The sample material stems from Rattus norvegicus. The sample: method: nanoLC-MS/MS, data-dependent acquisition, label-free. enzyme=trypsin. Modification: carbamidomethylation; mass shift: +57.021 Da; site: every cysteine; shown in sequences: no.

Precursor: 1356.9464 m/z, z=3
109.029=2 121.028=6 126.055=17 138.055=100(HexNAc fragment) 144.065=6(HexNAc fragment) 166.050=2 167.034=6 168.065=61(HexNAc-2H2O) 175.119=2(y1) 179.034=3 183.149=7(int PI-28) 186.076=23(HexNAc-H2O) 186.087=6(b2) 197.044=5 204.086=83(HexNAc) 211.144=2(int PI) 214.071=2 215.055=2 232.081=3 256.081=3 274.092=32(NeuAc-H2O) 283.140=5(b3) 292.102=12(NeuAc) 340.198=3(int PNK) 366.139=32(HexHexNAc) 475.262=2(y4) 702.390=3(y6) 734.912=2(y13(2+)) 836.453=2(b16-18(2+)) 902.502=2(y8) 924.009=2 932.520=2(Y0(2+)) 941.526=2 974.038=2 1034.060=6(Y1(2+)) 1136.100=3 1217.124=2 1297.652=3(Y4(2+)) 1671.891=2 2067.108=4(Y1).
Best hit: GQPIPNKN(HexNAc4Hex5NeuAc2)LTVQVNSVR
Confidence: good
Monoisotopic mass: 4067.8051 Da
Error: +3.0 ppm
Backbone bonds with an ion: 7 of 16
Neutral mass: 4067.817 Da